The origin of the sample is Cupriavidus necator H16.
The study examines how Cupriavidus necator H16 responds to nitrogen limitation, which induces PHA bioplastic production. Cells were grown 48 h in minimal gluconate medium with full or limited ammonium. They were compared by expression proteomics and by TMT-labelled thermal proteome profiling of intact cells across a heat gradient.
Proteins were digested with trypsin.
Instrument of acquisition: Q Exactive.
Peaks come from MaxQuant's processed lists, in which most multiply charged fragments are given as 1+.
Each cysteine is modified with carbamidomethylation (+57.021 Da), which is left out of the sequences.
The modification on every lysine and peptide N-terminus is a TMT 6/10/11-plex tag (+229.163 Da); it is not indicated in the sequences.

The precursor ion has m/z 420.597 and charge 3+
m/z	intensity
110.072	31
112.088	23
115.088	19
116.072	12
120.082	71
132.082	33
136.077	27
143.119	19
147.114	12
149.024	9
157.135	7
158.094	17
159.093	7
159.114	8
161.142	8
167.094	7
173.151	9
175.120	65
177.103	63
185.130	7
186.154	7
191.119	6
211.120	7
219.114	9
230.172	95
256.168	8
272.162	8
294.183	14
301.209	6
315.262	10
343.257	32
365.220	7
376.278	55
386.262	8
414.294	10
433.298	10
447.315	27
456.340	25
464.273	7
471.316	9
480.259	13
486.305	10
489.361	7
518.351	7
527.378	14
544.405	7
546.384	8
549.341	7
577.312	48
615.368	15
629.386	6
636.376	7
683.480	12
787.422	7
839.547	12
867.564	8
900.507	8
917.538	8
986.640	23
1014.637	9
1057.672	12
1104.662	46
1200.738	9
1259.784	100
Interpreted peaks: y1 +R = 175.120, y4 +SFA = 480.259, y5 +P = 577.312, y8 +LAR = 917.538, b1 +L = 343.257, b2 +L = 456.340, b3 +A = 527.378, b4 +R = 683.480, b6 +PS = 867.564, b7 +F = 1014.637, y1-NH3 = 158.094, y7-NH3 = 787.422, y8-NH3 = 900.507, a1 = 315.262, a7 = 986.640, precursor = 1259.784, immonium R-NH3 = 112.088, immonium F = 120.082, tag ion = 230.172
Best hit: LLARPSFAR
P(correct): 99%
Other possibilities: none
Mods: only the fixed ones
Backbone bonds with an ion: 8 of 8
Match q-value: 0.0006
Measured neutral mass: 1258.769 Da